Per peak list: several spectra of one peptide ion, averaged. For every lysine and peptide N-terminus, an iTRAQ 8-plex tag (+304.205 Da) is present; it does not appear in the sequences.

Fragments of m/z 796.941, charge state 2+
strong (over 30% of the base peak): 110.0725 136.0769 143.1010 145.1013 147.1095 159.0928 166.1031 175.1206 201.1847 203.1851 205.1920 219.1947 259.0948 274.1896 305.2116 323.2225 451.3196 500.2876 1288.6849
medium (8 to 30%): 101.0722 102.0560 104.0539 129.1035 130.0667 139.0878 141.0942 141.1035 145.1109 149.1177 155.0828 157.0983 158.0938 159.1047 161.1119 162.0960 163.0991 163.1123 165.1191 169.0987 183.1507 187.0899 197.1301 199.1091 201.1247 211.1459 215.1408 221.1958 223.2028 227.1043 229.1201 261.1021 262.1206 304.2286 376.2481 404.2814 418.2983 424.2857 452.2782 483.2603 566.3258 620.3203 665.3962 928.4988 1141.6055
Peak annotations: 102.0560 is imm. E | 158.0938 is y1-NH3+ | 159.0928 is imm. W | 175.1206 is y1+ | 274.1896 is y2+ | 305.2116 is cleaved tag | 424.2857 is a1+ | 452.2782 is b1+ | 483.2603 is y4-NH3+ | 500.2876 is y4+ | 566.3258 is b2+ | 665.3962 is b3+ | 928.4988 is y7+ | 1141.6055 is y9+
ID: FNVWLEPEVR
Confidence in the match: confident
PTMs: only the fixed ones
Chemical formula: C68[13C]7H113N18[15N]O19
Monoisotopic mass: 1591.8665 Da
Share of listed intensity explained: 27%
Source protein: UDP-N-acetylenolpyruvoylglucosamine reductase (murB, P08373)
Protein's organism: Escherichia coli
Residues the ladder does not order: W4-E6, P7-E8

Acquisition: Biological source: Escherichia coli. Which fragmentation method? HCD.